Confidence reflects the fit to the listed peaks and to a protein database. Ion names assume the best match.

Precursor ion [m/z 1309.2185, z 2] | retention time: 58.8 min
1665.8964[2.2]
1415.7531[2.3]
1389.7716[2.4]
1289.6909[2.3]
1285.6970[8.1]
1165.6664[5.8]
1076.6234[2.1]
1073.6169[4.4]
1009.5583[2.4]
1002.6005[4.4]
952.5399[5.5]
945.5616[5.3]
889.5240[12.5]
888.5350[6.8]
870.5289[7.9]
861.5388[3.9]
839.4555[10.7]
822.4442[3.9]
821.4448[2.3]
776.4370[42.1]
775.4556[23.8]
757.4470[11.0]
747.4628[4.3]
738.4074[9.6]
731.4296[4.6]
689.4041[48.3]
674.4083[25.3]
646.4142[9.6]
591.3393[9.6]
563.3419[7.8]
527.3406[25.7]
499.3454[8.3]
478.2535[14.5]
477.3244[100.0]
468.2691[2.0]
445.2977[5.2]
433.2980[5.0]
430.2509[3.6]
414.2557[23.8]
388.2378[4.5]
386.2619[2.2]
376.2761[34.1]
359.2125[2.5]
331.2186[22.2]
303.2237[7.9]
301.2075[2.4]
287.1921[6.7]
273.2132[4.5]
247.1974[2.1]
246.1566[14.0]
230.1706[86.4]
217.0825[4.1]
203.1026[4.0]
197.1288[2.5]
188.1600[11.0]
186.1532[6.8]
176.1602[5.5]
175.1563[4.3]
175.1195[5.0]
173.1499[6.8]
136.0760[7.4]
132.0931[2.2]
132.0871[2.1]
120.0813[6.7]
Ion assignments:
  376.2761 y1 +K[+229.1629]
  477.3244 y2 +T
  689.4041 y4 +PD
  776.4370 y5 +S
  889.5240 y6 +I
  1002.6005 y7 +L
  1165.6664 y8 +Y
  1665.8964 y13
  331.2186 b1 +[+229.1629]-T
  478.2535 b2 +M[+15.9949]
  591.3393 b3 +L
  738.4074 b4 +F
  839.4555 b5 +T
  952.5399 b6 +I
  1009.5583 b7 +G
  414.2557 b2-64
  527.3406 b3-64
  674.4083 b4-64
  775.4556 b5-64
  821.4448 b5-18
  888.5350 b6-64
  945.5616 b7-64
  1073.6169 b8-64
  1289.6909 b10-64
  303.2237 a1
  563.3419 a3
  217.0825 internal SE
  120.0813 imm(F)
  136.0760 imm(Y)
  230.1706 whole tag
Possible identities: {"[+229.1629]-TM[+15.9949]LFTIGQSEVYLISPDTK[+229.1629]": "99%"}
PTMs: a TMT 6/10/11-plex tag on the N-terminus, oxidation on M2 and a TMT 6/10/11-plex tag on K19 | Molecular formula: C113[13C]8H195N23[15N]2O36S | Precursor mass error: +3.7 ppm | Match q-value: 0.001 | Protein's organism: Mus musculus | Order not fixed by the main ion series: Q8-V11, P16-D17

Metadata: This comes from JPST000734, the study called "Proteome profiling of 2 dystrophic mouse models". The sample is from Mus musculus. Experimental condition: strain: C57BL/6 background; material: tibialis anterior muscle; health: mixed: healthy and Duchenne muscular dystrophy models; time: 16 weeks of age; multiplexed genotypes: wild type, mdx, mdx52 (3 mice each); fraction: IEF fraction 41. For digestion, trypsin was used. For these measurements the instrument was Q Exactive and fragmentation was done by HCD.